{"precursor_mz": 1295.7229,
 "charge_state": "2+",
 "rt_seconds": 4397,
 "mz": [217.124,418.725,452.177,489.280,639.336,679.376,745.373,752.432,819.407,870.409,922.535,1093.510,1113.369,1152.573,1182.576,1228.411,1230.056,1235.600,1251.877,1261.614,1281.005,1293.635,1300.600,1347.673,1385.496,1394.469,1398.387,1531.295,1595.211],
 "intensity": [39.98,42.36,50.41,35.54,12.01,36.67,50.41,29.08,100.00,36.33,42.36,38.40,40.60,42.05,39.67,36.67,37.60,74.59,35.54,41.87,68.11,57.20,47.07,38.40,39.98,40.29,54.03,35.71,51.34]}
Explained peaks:
- b7, 639.34
- b8, 752.43
- y8, 819.41
- b10, 922.54
Candidate peptides:
* ISAPAAQLGLPELQLGVIPGFGGTQR | 0.60
Precursor neutral mass: 2589.431 Da

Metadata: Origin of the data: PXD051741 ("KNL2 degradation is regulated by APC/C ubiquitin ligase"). Taxon: Arabidopsis thaliana. GS-tagged KNL2 was affinity-purified on IgG magnetic beads from PSB-D cell extracts, separated by SDS-PAGE, and the gel lanes were sliced and digested in-gel with trypsin. Peptides were run on a C18 nanoLC coupled to a maXis plus UHR-QTOF with DDA and CID. Sample details: extract: IgG bead affinity purification, in-gel tryptic digest. Protein cleavage by trypsin. Data acquired on maXis.